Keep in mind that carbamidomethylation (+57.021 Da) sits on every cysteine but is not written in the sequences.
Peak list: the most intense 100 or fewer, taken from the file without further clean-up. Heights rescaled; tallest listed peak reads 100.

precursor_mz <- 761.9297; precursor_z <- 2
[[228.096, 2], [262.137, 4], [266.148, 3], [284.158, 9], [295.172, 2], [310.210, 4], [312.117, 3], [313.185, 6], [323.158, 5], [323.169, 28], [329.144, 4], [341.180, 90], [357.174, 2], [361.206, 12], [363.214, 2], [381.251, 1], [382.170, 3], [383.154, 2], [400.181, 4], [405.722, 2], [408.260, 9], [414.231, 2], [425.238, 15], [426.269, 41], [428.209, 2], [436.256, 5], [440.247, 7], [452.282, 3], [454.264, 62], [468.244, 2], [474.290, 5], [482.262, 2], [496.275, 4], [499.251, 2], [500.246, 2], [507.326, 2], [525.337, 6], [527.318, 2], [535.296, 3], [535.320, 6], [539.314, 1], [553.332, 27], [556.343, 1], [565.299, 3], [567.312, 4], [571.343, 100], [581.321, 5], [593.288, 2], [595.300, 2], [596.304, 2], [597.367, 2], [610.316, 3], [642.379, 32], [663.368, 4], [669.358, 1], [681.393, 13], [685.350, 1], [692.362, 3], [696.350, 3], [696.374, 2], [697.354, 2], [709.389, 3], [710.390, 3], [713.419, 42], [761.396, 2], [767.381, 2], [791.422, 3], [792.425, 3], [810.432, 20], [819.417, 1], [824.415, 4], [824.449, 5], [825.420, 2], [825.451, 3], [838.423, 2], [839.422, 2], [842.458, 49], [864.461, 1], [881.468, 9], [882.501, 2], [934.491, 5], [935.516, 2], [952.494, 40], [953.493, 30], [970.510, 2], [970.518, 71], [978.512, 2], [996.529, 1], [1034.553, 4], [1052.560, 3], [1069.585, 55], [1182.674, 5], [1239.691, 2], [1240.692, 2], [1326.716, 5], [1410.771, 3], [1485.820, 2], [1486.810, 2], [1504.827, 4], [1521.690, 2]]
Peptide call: DKPLVQEGPGITLR, medium, 75%
Observed mass: 1521.845 Da
Assignments:
310.210 → internal PLV
313.185 → a3
323.169 → b3-H2O
341.180 → b3
357.174 → internal VQE
405.722 → b7++
426.269 → a4
436.256 → b4-H2O
454.264 → b4
525.337 → a5
535.296 → y10++
535.320 → b5-H2O
553.332 → b5
567.312 → internal PLVQE
663.368 → b6-H2O
681.393 → b6
713.419 → y7
792.425 → b7-H2O
810.432 → b7
824.449 → y8-H2O
825.451 → y8-H2O isotope
842.458 → y8
970.518 → y9
1052.560 → y10-NH3
1069.585 → y10
1182.674 → y11

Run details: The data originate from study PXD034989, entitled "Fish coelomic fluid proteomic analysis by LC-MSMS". The protease used was trypsin. Instrument for these spectra: timsTOF Pro.